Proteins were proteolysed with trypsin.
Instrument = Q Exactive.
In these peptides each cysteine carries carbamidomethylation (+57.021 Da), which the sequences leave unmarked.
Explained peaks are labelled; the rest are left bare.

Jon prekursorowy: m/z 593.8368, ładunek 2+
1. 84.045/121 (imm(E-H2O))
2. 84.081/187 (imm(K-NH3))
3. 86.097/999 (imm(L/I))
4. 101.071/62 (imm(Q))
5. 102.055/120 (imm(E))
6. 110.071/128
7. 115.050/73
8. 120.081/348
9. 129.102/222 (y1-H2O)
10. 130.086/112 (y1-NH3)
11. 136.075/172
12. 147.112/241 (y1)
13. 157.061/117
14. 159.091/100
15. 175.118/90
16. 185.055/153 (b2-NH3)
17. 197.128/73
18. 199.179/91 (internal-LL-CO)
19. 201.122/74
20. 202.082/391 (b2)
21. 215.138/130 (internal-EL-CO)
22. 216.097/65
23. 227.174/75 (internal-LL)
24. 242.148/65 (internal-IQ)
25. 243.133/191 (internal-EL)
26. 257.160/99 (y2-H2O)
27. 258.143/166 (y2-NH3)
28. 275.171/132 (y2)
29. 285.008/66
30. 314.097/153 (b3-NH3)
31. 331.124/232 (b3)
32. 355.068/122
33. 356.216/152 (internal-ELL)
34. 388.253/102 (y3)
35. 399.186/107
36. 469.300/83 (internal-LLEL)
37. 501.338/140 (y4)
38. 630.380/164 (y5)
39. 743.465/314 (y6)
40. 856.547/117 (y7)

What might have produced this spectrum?
SNELLELIQK (0.99)